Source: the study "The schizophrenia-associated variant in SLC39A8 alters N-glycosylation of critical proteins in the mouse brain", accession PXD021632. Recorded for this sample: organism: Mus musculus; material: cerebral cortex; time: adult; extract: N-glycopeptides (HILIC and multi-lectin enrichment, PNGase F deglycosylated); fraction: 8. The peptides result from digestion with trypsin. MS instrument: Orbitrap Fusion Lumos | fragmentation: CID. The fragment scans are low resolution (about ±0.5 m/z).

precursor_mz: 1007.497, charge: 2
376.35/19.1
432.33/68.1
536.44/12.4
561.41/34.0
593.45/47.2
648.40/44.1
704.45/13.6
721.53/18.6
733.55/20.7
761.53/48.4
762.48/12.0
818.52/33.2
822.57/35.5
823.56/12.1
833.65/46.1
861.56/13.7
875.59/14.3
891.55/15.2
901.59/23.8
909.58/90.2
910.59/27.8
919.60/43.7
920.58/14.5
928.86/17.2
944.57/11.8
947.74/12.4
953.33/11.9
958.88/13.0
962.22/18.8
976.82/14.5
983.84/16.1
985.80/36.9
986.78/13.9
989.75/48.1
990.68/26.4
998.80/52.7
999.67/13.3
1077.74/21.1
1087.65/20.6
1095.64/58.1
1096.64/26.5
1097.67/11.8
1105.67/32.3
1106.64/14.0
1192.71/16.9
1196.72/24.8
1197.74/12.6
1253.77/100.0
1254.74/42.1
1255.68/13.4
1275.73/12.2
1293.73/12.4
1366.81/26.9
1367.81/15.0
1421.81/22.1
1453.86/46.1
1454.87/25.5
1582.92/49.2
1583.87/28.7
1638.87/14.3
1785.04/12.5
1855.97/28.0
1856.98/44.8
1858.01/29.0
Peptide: (+229.16)-SN(+0.98)ESLGTWSTQGC(+57.02)K(+229.16)
ID confidence: probable, 95%
Also possible: none
Chemical formula: C79[13C]8H138N20[15N]2O30S; Precursor neutral mass: 2012.979 Da; Order not shown by the fragments: S1-N2
Interpreted peaks: 376.35: y1; 536.44: y2; 593.45: y3; 721.53: y4; 822.57: y5; 909.58: y6; 1095.64: y7; 1196.72: y8; 1253.77: y9; 1366.81: y10; 1453.86: y11; 1582.92: y12; 432.33: b2; 561.41: b3; 648.40: b4; 761.53: b5; 818.52: b6; 919.60: b7; 1105.67: b8; 1192.71: b9; 1293.73: b10; 1421.81: b11; 1638.87: b13; 704.45: y4-NH3; 901.59: b7-H2O; 1087.65: b8-H2O; 1275.73: b10-H2O; 733.55: a5; 891.55: y6-H2O or a7; 1077.74: y7-H2O or a8; 998.80: prec-H2O²⁺; 762.48: b5 13C; 823.56: y5 13C; 910.59: y6 13C; 920.58: b7 13C; 1096.64: y7 13C; 1106.64: b8 13C; 1197.74: y8 13C; 1254.74: y9 13C; 1367.81: y10 13C; 1454.87: y11 13C; 1583.87: y12 13C